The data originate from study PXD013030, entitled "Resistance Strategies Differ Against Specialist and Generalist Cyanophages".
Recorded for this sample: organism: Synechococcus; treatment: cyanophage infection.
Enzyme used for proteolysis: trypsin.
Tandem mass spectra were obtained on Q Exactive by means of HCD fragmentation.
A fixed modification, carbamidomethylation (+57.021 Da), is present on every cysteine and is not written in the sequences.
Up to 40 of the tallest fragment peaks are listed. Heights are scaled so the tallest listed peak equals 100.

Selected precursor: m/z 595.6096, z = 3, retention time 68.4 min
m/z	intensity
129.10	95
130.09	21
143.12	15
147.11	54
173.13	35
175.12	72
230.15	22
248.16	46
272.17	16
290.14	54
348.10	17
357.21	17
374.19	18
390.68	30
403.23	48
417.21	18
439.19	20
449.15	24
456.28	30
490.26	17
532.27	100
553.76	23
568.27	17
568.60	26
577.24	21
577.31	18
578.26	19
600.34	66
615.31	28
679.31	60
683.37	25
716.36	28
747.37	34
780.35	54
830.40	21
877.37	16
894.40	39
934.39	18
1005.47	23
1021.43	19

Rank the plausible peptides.
1. KLDVSGM[Oxidation]SGNTM[Oxidation]EIDR, probability 99%

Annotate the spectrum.
175.12 (y(1)); 290.14 (y(2)); 357.21 (b(3)); 374.19 (b(7)²⁺); 390.68 (y(6)²⁺); 403.23 (y(3)); 439.19 (y(7)-NH3²⁺); 456.28 (b(4)); 532.27 (y(4)); 553.76 (b(11)²⁺); 600.34 (b(6)); 615.31 (y(5)-CH4SO); 679.31 (y(5)); 683.37 (b(7)-CH4SO); 716.36 (y(6)-CH4SO); 747.37 (b(7)); 780.35 (y(6)); 830.40 (y(7)-CH4SO); 877.37 (y(7)-NH3); 894.40 (y(7)); 934.39 (y(8)-NH3); 1005.47 (b(10)); 1021.43 (y(9)-NH3)

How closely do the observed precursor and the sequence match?
Since the calculated m/z is 595.6100, the error works out to -0.6 ppm.

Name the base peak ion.
m/z 532.27 is labelled y(4), which refers to the last 4 residues (EIDR), charge 1+.

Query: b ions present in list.
b3, b4, b6, b7, b10 and b11.